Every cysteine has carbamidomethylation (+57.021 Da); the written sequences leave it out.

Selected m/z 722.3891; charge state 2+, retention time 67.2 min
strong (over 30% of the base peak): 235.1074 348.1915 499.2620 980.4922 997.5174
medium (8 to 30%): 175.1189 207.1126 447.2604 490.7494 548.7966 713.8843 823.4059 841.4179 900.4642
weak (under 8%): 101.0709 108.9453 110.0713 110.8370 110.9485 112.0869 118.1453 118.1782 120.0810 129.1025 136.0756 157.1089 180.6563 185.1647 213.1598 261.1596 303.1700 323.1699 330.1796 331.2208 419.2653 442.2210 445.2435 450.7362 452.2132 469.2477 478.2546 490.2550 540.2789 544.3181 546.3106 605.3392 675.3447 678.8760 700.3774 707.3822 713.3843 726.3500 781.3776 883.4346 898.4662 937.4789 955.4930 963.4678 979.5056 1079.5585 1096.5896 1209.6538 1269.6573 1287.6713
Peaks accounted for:
- 175.12: y1
- 331.22: y2
- 546.31: y4
- 900.46: y7
- 450.74: y7^2
- 997.52: y8
- 499.26: y8^2
- 1096.59: y9
- 548.80: y9^2
- 605.34: y10^2
- 678.88: y11^2
- 235.11: b2
- 348.19: b3
- 447.26: b4
- 544.32: b5
- 898.47: b8
- 1269.66: b11
- 157.11: y1-H2O
- 883.43: y7-NH3
- 442.22: y7-NH3^2
- 979.51: y8-H2O
- 980.49: y8-NH3
- 490.26: y8-H2O^2
- 490.75: y8-NH3^2
- 1079.56: y9-NH3
- 540.28: y9-NH3^2
- 330.18: b3-H2O
- 207.11: a2
- 419.27: a4
- 713.38: parent-H2O^2
- 185.16: internal LV-CO
- 213.16: internal LV
- 261.16: internal FL
- 323.17: internal PPQ
- 452.21: internal PPQE
- 726.35: internal PQESQR
- 101.07: Q immonium
- 112.09: R-NH3 immonium
- 120.08: F immonium
- 713.88: parent-H2O^2 M+1
Best candidate: SFLVPPQESQRR - 99%
Modified residues: none | Molecular formula: C63H102N20O19 | Theoretical neutral mass: 1442.7630 Da | Mass error: +0.4 ppm | Explained intensity: 89% | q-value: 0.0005 | Neutral mass: 1442.764 Da

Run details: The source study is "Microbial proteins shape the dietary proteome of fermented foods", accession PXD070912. Sample details: material: tempeh; extract: SDS lysate, S-Trap tryptic peptides. The proteins had been digested by trypsin. Note that the data were acquired on Orbitrap Exploris 480 with HCD fragmentation.